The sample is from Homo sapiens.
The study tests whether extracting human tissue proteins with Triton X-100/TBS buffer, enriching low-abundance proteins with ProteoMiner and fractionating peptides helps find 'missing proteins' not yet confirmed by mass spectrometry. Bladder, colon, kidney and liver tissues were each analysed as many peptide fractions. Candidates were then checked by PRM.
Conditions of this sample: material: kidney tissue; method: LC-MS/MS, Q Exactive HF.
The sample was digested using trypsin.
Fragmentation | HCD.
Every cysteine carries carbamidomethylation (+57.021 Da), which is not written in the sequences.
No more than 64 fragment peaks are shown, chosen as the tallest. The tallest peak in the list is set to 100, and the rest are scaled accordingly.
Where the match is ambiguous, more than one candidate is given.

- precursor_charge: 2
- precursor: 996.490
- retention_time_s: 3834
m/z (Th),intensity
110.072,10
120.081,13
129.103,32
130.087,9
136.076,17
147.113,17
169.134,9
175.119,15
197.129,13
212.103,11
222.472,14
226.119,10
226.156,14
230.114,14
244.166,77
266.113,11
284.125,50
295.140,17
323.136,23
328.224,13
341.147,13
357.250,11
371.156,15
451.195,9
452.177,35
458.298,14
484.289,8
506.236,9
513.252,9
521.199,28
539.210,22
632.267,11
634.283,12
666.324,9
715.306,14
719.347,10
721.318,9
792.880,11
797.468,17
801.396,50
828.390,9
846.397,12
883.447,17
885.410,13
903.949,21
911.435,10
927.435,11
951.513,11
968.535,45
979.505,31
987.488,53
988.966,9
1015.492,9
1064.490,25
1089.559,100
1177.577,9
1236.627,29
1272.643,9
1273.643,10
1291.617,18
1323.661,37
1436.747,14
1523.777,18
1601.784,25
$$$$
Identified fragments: {"imm(F)": 120.081, "y1-H2O": 129.103, "y1-NH3": 130.087, "imm(Y)": 136.076, "y1": 147.113, "int GPG": 212.103, "y2-H2O": 226.156, "int QT": 230.114, "y2": 244.166, "b3-NH3": 266.113, "int PGQ(+0.98)": 284.125, "b4-NH3": 323.136, "int PEN": 341.147, "y3": 357.250, "int PGQ(+0.98)S": 371.156, "b5-H2O": 451.195, "b5-NH3": 452.177, "y4": 458.298, "b6-NH3": 539.210, "int PENYQ": 632.267, "b9-H2O": 885.410, "y16²⁺": 903.949, "parent-H2O²⁺": 987.488, "y9": 1089.559, "y10": 1236.627, "y11": 1323.661, "y12": 1436.747, "y13": 1523.777}
Putative peptide: QGPGQ(+0.98)SLSFPENYQTLPK
Confidence: tentative
Other contenders: Q(+0.98)GPGQSLSFPENYQTLPK, tentative
Source protein: Pleckstrin homology domain-containing family A member 7 (PLEKHA7, Q6IQ23)
Organism: Homo sapiens
Precursor neutral mass: 1990.965 Da